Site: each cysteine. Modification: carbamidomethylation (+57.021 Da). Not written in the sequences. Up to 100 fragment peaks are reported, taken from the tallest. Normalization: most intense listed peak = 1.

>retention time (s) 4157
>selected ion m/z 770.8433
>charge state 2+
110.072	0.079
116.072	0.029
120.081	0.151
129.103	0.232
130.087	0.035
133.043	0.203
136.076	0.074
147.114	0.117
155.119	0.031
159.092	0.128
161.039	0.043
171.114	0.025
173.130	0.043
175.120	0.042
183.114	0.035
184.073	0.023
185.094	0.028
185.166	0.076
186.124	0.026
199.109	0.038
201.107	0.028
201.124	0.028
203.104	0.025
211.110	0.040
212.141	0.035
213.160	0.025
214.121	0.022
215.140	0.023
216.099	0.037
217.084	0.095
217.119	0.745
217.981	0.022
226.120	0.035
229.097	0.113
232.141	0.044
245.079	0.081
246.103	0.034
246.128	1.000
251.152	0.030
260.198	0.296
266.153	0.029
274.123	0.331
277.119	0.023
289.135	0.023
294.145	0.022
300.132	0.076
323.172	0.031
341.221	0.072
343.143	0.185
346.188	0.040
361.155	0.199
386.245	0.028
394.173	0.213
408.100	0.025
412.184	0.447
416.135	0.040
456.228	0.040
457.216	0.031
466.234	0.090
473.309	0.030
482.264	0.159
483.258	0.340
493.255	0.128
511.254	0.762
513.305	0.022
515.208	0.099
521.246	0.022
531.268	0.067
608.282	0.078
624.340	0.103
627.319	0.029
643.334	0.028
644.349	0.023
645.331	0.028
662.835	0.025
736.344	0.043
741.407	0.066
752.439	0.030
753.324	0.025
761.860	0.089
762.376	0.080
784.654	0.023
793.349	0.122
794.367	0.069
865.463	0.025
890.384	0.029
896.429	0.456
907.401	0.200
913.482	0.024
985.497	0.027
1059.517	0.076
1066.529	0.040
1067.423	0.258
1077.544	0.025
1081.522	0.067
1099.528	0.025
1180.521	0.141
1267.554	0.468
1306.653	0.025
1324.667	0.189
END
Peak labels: a2 (246.128) | y11 (1267.554) | b2 (274.123) | y9 (1067.423) | a1 (133.043) | y8 (907.401) | b3 (361.155) | b3-H2O (343.143) | F immonium (120.081) | y10 (1180.521) | y4 (493.255) | y5 (608.282) | int NGQ (300.132) | y2 (232.141) | y6 (736.344) | y1 (175.120) | y3 (346.188) | b4-H2O (456.228) | y8-NH3 (890.384)
Interpretation: CISLCNGQDFNGR [near certain, 99%]
Molecular formula: C61H97N21O22S2
Theoretical neutral mass: 1539.6558 Da
Share of listed intensity explained: 34%
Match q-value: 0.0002
Stretches of unproven order: C1-I2, N6-G7

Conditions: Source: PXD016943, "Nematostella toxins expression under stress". The sample was prepared from Nematostella vectensis. The digestion used trypsin. MS instrument: Q Exactive | fragmentation: HCD.